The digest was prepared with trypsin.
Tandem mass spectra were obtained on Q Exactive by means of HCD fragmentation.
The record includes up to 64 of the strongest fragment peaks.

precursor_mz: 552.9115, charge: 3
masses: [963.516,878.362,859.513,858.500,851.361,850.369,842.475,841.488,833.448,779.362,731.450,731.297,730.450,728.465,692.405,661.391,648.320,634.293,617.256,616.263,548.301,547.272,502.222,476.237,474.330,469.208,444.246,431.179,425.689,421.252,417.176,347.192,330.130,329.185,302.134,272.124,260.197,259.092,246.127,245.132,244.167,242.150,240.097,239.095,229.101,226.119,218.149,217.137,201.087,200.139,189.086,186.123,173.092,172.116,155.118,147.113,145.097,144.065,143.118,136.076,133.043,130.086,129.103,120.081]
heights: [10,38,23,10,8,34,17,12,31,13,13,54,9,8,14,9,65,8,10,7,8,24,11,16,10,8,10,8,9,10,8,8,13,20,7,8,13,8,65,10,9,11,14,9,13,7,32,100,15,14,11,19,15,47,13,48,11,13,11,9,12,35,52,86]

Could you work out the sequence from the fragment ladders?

Given a precursor m/z of 552.9115 and a charge of 3+, the neutral mass equals 1655.713 Da.

y ions: C-terminus first, starting mass water plus a proton (19.018):
y1 147.113: +128.095 = K
y2 218.149: +71.036 = A
y3 347.192: +129.043 = E
y4 476.237: +129.045 = E
y5 547.272: +71.035 = A
y6 648.320: +101.048 = T
y7 779.362: +131.042 = M
Intact peptide (MH+) less the final y ion: 877.36 = an open gap

The b-ion series, read from the N-terminus, with a start of 1.007 (one proton):
b 502.222: +501.215 = an open gap
b 617.256: +115.034 = D
b 731.297: +114.041 = N
b 878.362: +147.065 = F

Result: [501.215 Da]DNFMTAEEAK, incomplete where a mass is shown.

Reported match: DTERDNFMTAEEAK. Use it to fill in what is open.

Gap 501.215 -> DTER (501.218)
Calculated mass 1655.710 Da; observed 1655.713 Da.

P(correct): 99%
Peak annotations: 120.081 Imm-F, 129.103 y1-H2O, 130.086 y1-NH3, 147.113 y1, 189.086 a2, 200.139 y2-H2O, 218.149 y2, 302.134 internal TAE, 329.185 y3-H2O, 330.130 internal AEE, 347.192 y3, 431.179 internal TAEE, 476.237 y4, 502.222 b4, 547.272 y5, 617.256 b5, 648.320 y6, 731.297 b6, 779.362 y7, 850.369 a7, 878.362 b7